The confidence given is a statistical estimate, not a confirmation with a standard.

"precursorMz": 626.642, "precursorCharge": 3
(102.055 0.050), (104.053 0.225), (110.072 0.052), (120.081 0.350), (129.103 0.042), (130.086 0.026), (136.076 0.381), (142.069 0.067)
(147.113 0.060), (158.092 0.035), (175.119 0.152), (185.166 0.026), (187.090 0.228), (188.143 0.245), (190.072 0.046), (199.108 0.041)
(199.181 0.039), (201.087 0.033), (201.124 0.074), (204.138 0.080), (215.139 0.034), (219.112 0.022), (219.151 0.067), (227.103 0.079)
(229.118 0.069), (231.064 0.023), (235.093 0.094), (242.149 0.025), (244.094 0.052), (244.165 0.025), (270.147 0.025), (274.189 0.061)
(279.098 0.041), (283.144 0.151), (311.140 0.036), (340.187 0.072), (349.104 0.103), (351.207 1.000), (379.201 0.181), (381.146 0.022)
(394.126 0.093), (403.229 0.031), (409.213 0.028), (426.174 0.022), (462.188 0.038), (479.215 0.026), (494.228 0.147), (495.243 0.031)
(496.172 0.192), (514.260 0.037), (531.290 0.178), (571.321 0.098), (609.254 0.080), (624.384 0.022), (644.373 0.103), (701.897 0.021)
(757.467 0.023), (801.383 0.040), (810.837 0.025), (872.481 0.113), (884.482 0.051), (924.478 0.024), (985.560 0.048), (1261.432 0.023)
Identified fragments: 175.12 y1+ +R; 274.19 y2+ +V; 403.23 y3+ +E; 531.29 y4+ +Q; 644.37 y5+ +I; 757.47 y6+ +L; 872.48 y7+ +D; 985.56 y8+ +I; 158.09 y1-NH3+; 514.26 y4-NH3+; 102.06 a1+; 394.13 internal DYD; 136.08 Imm-Y
Possible sequences: {"EEDYDQIIDLIQEVR": "firm, 99%"}
Formula: C81H128N20O31
Calculated mass: 1876.9054 Da
Intensity explained: 22%
Bonds covered: 8 of 14
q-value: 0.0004
From protein: TPR repeat-containing protein YpiA (ypiA, P54389)
Protein's organism: Bacillus subtilis
Order not shown by the fragments: E1-I7

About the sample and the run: This sample is of Bacillus subtilis subsp. subtilis str. 168 origin. Sample conditions: strain: 168. Proteins were proteolysed with trypsin. The instrument in this experiment was Q Exactive.